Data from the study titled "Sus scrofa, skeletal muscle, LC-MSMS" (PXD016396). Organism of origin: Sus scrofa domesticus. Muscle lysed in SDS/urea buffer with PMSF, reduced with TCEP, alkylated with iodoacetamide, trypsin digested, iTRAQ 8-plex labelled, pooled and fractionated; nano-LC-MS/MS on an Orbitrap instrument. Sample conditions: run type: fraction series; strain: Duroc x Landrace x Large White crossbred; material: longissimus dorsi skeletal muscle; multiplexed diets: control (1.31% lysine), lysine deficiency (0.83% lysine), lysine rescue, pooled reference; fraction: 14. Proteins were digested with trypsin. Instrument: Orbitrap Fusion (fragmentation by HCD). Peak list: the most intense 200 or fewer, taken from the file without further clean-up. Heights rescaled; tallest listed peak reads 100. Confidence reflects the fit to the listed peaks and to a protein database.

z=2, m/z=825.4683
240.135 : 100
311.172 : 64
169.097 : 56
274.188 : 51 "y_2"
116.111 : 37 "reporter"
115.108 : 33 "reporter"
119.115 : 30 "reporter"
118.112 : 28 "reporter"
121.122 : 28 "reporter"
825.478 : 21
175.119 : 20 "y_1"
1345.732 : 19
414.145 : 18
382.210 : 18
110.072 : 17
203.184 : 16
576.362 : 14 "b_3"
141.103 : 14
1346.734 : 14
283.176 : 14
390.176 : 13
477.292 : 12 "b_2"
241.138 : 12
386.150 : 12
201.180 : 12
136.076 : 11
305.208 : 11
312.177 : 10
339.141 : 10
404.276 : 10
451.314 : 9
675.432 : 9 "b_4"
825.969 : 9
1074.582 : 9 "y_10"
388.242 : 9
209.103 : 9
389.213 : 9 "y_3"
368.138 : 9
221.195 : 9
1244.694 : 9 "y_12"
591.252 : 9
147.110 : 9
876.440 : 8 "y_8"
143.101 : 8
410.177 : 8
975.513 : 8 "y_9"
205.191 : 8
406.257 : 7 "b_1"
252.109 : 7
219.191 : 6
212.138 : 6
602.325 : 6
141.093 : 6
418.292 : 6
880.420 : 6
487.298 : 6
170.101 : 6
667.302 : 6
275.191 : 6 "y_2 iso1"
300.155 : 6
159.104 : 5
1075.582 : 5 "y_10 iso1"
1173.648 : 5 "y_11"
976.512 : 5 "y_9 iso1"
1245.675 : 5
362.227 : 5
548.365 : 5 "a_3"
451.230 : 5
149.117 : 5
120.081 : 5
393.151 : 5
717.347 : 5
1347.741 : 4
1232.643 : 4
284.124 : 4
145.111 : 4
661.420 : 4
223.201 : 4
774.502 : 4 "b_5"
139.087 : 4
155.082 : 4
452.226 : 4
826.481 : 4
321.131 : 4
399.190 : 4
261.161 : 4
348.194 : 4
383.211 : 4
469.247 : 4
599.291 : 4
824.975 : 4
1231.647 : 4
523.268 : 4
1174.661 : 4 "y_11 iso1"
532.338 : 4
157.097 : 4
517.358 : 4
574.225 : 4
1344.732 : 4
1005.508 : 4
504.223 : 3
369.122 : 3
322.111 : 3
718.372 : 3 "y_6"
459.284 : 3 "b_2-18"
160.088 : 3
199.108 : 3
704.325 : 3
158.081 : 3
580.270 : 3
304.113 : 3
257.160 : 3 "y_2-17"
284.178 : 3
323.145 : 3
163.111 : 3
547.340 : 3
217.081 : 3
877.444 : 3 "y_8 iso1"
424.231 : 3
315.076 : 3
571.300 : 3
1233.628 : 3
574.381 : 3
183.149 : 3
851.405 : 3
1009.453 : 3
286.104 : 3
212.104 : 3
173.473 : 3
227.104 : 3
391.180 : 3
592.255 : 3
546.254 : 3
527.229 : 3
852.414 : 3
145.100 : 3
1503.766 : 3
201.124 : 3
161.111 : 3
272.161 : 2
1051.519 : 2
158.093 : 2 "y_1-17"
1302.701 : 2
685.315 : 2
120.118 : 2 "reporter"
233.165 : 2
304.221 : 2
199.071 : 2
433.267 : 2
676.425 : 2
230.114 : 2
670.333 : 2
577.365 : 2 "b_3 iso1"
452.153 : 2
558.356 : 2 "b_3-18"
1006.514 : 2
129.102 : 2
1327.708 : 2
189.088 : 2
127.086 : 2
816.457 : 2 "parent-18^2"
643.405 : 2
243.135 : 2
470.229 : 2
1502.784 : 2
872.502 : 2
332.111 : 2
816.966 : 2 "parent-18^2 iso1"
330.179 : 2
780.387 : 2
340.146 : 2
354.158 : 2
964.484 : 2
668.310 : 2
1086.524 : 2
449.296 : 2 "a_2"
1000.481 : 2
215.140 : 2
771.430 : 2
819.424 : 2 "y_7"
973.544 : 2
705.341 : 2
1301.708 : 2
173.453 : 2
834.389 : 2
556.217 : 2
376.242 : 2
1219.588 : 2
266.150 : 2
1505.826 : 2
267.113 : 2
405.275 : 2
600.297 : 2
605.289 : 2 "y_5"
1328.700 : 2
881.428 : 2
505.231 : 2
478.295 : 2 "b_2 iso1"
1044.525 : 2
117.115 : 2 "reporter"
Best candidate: [iTRAQ8plex]-TAVVVGTITDDVR, secure
Molecular formula: C64[13C]7H124N19[15N]O24
Backbone bonds with an ion: 11 of 12
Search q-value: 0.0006
Order not shown by the fragments: T9-D10